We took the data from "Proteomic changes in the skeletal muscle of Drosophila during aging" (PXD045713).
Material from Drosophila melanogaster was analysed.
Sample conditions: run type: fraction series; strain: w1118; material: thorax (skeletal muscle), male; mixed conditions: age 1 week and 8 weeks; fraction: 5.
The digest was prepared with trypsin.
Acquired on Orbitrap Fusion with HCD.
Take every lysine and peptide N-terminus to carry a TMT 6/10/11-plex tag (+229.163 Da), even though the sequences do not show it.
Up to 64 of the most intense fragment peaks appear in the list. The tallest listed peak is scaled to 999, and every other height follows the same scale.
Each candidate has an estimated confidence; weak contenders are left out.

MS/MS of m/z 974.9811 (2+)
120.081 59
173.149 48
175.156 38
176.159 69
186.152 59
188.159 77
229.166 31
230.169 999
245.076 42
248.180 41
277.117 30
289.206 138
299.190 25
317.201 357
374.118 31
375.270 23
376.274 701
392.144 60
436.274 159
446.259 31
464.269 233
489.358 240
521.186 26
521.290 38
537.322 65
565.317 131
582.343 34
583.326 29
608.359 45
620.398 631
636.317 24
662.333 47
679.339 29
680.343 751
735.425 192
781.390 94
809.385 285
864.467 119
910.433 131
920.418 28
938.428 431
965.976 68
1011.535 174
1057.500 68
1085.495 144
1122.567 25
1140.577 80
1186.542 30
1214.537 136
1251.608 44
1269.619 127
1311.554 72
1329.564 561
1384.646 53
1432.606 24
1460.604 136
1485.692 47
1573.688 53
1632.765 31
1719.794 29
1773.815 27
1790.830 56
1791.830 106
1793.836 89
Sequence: SFTDEEFEDMIK [very strong, 99%]
PTMs: only the fixed ones | Precursor error: -3.3 ppm | Intensity explained: 90% | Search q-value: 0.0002 | Source protein: Menage a trois, isoform A (metro, A1Z8G0) | Residues the ladder does not order: none
Fragment annotation:
120.081 59 imm(F)
173.149 48 unassigned
175.156 38 unassigned
176.159 69 unassigned
186.152 59 unassigned
188.159 77 unassigned
229.166 31 unassigned
230.169 999 whole tag
245.076 42 DE internal
248.180 41 unassigned
277.117 30 EF internal
289.206 138 a1
299.190 25 unassigned
317.201 357 b1
374.118 31 DEE internal
375.270 23 unassigned
376.274 701 y1
392.144 60 FED internal
436.274 159 a2
446.259 31 b2-H2O
464.269 233 b2
489.358 240 y2
521.186 26 DEEF internal
521.290 38 unassigned
537.322 65 a3
565.317 131 b3
582.343 34 unassigned
583.326 29 unassigned
608.359 45 unassigned
620.398 631 y3
636.317 24 unassigned
662.333 47 b4-H2O
679.339 29 unassigned
680.343 751 b4
735.425 192 y4
781.390 94 a5
809.385 285 b5
864.467 119 y5
910.433 131 a6
920.418 28 b6-H2O
938.428 431 b6
965.976 68 precursor-H2O^2
1011.535 174 y6
1057.500 68 a7
1085.495 144 b7
1122.567 25 y7-H2O
1140.577 80 y7
1186.542 30 a8
1214.537 136 b8
1251.608 44 y8-H2O
1269.619 127 y8
1311.554 72 b9-H2O
1329.564 561 b9
1384.646 53 y9
1432.606 24 a10
1460.604 136 b10
1485.692 47 y10
1573.688 53 b11
1632.765 31 y11
1719.794 29 unassigned
1773.815 27 unassigned
1790.830 56 unassigned
1791.830 106 unassigned
1793.836 89 unassigned